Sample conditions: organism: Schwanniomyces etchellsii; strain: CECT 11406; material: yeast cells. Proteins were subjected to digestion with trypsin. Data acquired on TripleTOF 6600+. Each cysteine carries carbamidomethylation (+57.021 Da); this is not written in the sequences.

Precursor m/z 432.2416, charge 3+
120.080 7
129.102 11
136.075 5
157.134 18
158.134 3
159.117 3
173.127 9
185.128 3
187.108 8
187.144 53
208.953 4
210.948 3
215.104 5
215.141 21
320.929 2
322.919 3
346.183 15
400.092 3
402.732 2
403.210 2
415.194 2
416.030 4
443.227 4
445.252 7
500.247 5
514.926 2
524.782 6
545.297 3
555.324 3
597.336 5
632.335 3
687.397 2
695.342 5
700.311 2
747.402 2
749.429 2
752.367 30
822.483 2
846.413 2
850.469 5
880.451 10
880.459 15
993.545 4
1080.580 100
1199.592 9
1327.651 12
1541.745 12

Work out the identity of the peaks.
346.183 (y3 +GNR) | 445.252 (y4 +V) | 695.342 (y6 +SY) | 752.367 (y7 +G) | 880.459 (y8 +K) | 993.545 (y9 +I) | 1080.580 (y10 +S) | 597.336 (y11++ +I) | 215.141 (b2 +TI) | 687.397 (b7) | 850.469 (b8 +Y) | 187.144 (a2) | 136.075 (imm. Y)

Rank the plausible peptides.
TISIKGSYVGNR, 99%
Likely also present: AIDVQSIHDTSRPMR, charge 4, m/z 432.22; its peaks: 185.128 (b2) | 403.210 (y3) | 1199.592 (y10) | 1327.651 (y11) | 1541.745 (y13)